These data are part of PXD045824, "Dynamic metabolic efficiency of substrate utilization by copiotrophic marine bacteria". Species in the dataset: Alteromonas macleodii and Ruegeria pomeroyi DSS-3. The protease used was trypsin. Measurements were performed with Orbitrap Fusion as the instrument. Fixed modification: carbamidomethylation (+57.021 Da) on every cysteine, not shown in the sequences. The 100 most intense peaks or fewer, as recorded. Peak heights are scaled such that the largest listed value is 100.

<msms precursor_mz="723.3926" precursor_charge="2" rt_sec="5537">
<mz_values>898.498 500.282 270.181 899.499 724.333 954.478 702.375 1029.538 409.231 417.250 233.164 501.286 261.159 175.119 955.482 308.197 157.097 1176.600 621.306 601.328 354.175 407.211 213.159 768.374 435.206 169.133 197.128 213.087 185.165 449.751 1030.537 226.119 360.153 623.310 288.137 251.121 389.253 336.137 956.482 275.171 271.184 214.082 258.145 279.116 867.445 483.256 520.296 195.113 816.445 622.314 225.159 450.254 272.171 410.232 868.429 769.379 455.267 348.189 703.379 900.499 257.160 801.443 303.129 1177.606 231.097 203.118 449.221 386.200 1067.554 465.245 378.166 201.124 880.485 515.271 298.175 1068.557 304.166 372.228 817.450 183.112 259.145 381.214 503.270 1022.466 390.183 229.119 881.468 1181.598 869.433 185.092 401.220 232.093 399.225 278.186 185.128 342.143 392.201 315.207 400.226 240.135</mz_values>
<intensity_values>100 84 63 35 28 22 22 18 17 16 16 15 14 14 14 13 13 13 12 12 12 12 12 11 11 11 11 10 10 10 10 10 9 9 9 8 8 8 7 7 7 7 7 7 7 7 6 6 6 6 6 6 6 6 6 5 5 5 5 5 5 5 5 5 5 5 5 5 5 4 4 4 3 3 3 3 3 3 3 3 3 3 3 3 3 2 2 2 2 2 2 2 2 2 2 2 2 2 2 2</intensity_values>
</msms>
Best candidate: GVIFMPVTTPQQK
Probability: 0.99
Lower-ranked matches: n/a
Calculated monoisotopic mass: 1444.7748 Da
Precursor error: -2.9 ppm
Matched intensity: 63%
Bonds covered: 9 of 12
Protein match: L-threonine dehydratase (ilvA, Q5LWG1)
Organism: Ruegeria pomeroyi
Order taken from the database: G1-V2, P10-Q11, Q12-K13
Annotated peaks:
275.171: y2 +QK
500.282: y4 +PQ
601.328: y5 +T
702.375: y6 +T
801.443: y7 +V
401.220: y7++
898.498: y8 +P
449.751: y8++
1029.538: y9 +M
515.271: y9++
1176.600: y10 +F
157.097: b2 +GV
270.181: b3 +I
417.250: b4 +F
257.160: y2-H2O
258.145: y2-NH3
386.200: y3-NH3
483.256: y4-NH3
880.485: y8-H2O
881.468: y8-NH3
389.253: a4
169.133: int PV-CO
183.112: int VT-H2O
185.165: int VI-CO
197.128: int PV
201.124: int VT
213.159: int VI
226.119: int PQ
233.164: int IF-CO
251.121: int FM-CO
261.159: int IF
279.116: int FM
298.175: int PVT
354.175: int PQQ
392.201: int IFM
399.225: int PVTT
271.184: b3 isotope
450.254: y8++ isotope
501.286: y4 isotope
703.379: y6 isotope
899.499: y8 isotope
900.499: y8 2nd isotope
1030.537: y9 isotope
1177.606: y10 isotope
Probable second peptide in the scan: SSGALVGLYQDGKTEMAPHMPTSEAALK, charge 4, m/z 723.10; its peaks: b3 232.093, b4 303.129, y8 816.445, y11 1181.598